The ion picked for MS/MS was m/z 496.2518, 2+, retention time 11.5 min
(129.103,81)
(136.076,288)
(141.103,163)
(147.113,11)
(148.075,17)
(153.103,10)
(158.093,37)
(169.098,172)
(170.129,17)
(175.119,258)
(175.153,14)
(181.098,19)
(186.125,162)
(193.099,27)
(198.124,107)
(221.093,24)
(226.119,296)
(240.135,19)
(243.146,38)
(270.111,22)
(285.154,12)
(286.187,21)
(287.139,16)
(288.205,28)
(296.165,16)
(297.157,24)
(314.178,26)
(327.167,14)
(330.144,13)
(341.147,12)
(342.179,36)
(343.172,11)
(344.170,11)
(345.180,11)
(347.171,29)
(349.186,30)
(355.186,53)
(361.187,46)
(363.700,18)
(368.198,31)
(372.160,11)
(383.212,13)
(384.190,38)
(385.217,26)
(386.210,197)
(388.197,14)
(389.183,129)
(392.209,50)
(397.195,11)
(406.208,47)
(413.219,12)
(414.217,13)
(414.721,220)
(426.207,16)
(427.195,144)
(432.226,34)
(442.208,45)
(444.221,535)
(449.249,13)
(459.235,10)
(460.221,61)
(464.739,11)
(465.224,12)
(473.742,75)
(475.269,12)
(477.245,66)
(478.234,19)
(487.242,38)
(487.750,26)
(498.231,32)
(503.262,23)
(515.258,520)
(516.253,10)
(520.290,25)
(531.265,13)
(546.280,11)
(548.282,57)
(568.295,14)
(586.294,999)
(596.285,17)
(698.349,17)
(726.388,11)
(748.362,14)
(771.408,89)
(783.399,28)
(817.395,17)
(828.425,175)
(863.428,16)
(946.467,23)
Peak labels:
y(1) +R	175.119
y(3) +GD	347.171
y(4) +P	444.221
y(5) +A	515.258
y(6) +A	586.294
y(7) +K(cam)	771.408
y(7)++	386.210
y(8) +G	828.425
y(8)++	414.721
b(2) +YG	221.093
b(3) +K(cam)	406.208
b(4) +A	477.245
b(5) +A	548.282
b(8) +PGD	817.395
y(1)-NH3	158.093
y(3)-NH3	330.144
y(4)-H2O	426.207
y(4)-NH3	427.195
y(5)-NH3	498.231
b(3)-H2O	388.197
b(3)-NH3	389.183
b(4)-H2O	459.235
b(4)-NH3	460.221
b(7)-NH3++	343.172
a(2)	193.099
a(4)	449.249
a(5)	520.290
precursor-H2O++	487.242
int AP-CO	141.103
int AP	169.098
int APG	226.119
int AAP	240.135
int GK(cam)	243.146
int PGD	270.111
int AAPG	297.157
int APGD	341.147
imm Y	136.076
Peptide call: YGK(cam)AAPGDR (moderate, 75%) or anything else (very weak, 25%)
Neutral mass: 990.489 Da

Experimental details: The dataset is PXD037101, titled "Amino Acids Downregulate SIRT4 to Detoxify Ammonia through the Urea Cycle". The sample under study is from Mus musculus. The study asks how amino acids regulate ammonia removal and shows that SIRT4 removes lysine carbamylation from ornithine transcarbamylase (OTC K307) to inactivate it. These two runs are carbamyl-lysine-enriched peptide analyses of mouse liver, used to screen for carbamylated proteins. Conditions of this sample: material: liver; extract: carbamyl-lysine peptide immunoenrichment. The proteins were cleaved with trypsin. Measured on Orbitrap Fusion Lumos (HCD).